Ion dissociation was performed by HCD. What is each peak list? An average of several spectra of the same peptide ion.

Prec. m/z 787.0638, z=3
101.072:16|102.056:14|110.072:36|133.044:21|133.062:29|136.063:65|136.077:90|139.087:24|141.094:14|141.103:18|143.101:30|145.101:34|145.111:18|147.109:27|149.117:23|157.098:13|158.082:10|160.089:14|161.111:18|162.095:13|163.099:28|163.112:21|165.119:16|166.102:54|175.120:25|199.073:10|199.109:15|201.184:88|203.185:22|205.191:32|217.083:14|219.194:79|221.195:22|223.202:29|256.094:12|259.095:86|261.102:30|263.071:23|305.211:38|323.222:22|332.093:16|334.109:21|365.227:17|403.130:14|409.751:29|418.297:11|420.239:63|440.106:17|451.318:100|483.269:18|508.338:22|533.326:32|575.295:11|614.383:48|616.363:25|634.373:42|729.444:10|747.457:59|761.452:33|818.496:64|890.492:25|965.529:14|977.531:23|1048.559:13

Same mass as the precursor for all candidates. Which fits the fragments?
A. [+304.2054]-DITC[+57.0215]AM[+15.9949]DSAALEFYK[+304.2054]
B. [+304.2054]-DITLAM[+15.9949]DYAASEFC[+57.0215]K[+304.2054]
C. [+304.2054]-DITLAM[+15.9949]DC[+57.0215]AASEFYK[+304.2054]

Final answer: C, [+304.2054]-DITLAM[+15.9949]DC[+57.0215]AASEFYK[+304.2054]. The number of matched b and y ions is 7 for A, 7 for B and 12 for C.

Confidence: confident
What each peak is:
451.318	y1
136.077	Y immonium
818.496	b5
420.239	b1
747.457	b4
614.383	y2
634.373	b3
305.211	tag ion
761.452	y3
533.326	b2
616.363	b3-H2O
890.492	y4
977.531	y5
334.109	internal AM[+15.9949]D
133.044	C(cam) immonium
965.529	b6
102.056	E immonium
1048.559	y6
729.444	b4-H2O